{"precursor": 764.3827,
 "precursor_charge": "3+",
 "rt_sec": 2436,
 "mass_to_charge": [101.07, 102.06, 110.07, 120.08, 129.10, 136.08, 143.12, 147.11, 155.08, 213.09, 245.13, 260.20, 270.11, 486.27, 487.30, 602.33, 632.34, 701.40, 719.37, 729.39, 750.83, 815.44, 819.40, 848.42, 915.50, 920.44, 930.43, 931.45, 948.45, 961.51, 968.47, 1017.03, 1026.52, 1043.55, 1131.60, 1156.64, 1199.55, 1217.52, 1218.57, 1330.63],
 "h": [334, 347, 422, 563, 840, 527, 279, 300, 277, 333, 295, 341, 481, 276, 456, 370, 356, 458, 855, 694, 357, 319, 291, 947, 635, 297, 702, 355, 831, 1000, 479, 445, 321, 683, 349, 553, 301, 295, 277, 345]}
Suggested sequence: EELERYQPDGLLESWADLK
Probability correct: 99%
Formula: C102H155N25O35; Monoisotopic mass: 2290.1117 Da; Error: +6.3 ppm; Matched intensity: 52%; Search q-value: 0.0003; From protein: Pyrophosphatase PpaX (SAMN02745219_03477, A0A1M6MMG3); Protein positions: 188-206; Neutral mass: 2290.126 Da; Residues the ladder does not order: L3-Q7, P8-D9, G10-L11, W15-D17
Fragment matches: {"y1": 147.11, "y2": 260.20, "y5": 632.34, "y6": 719.37, "y7": 848.42, "y8": 961.51, "y10": 1131.60, "y17 2+": 1017.03, "b7": 948.45, "b11": 1330.63, "y1-H2O": 129.10, "b7-H2O": 930.43, "b10-H2O": 1199.55, "a1": 102.06, "internal PD": 213.09, "internal PDG": 270.11, "Imm-Q": 101.07, "Imm-Y": 136.08}
Probably mixed in: APGFLQDVVDAQIR, 2+, precursor 764.91. Ions: b5 486.27, y4 487.30, y5 602.33, y6 701.40, y8 915.50, y9 1043.55, y10 1156.64

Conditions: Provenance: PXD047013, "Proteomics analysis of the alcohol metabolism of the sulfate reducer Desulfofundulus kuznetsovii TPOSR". Taxonomy: Desulfofundulus sp. TPOSR. Conditions of this sample: strain: TPOSR (DSM 110707); genome: GCF_011393055.1; material: cells; treatment: lactate (20 mM) as electron donor; time: mid-exponential phase. The protein sample was treated with trypsin for digestion. The mass spectrometer used was Orbitrap Exploris 480, with HCD as the fragmentation method.